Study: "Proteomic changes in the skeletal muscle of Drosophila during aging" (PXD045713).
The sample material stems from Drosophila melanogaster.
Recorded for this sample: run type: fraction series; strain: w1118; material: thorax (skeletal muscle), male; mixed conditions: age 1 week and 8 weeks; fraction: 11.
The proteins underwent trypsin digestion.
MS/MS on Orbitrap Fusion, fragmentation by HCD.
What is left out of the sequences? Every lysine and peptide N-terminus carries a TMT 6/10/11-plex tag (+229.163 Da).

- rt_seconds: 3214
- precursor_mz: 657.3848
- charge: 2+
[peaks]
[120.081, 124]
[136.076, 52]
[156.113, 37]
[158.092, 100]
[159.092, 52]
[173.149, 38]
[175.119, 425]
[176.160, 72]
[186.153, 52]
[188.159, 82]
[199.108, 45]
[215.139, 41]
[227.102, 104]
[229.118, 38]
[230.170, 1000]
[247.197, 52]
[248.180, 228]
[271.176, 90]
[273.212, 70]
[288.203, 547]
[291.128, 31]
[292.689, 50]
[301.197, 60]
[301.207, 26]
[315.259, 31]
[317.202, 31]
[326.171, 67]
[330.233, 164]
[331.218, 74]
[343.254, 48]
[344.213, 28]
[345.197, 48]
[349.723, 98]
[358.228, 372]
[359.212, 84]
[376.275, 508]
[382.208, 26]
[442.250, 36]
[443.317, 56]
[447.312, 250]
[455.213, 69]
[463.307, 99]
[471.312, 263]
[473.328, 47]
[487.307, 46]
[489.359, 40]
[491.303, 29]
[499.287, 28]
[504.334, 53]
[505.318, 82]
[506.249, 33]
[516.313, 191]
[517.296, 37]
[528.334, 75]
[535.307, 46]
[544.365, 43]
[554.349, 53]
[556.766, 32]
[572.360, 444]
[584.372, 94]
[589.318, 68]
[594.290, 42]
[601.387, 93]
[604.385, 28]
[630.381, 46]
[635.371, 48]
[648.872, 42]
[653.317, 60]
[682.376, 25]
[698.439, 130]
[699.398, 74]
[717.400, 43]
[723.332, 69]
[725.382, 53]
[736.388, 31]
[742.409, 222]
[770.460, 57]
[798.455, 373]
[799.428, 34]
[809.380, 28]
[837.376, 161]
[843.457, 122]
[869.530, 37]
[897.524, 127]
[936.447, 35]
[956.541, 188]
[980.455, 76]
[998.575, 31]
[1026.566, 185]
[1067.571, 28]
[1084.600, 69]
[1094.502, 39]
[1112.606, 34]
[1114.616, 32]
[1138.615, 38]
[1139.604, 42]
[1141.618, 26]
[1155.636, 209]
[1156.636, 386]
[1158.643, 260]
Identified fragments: y1 = 175.12 | y2 = 288.20 | y4 = 516.31 | y6 = 742.41 | y7 = 843.46 | y8 = 956.54 | b1 = 358.23 | b2 = 471.31 | b3 = 572.36 | b5 = 798.46 | b6 = 897.52 | b7 = 1026.57 | y1-NH3 = 158.09 | y2-NH3 = 271.18 | y4-NH3 = 499.29 | y6-NH3 = 725.38 | b3-H2O = 554.35 | a1 = 330.23 | a2 = 443.32 | a3 = 544.37 | a5 = 770.46 | a6 = 869.53 | a7 = 998.58 | precursor-NH3++ = 648.87 | internal PEV = 326.17 | internal PEVE = 455.21 | tag ion = 230.17
Candidate: QLTPEVELR
Est. probability: 99%
Calculated mass: 1312.7554 Da
Precursor error: -0.2 ppm
Backbone bonds with an ion: 7 of 8
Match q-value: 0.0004
Protein match: TEP1-F (Tep3, Q9NFV6)
Measured neutral mass: 1312.755 Da
Order not shown by the fragments: P4-E5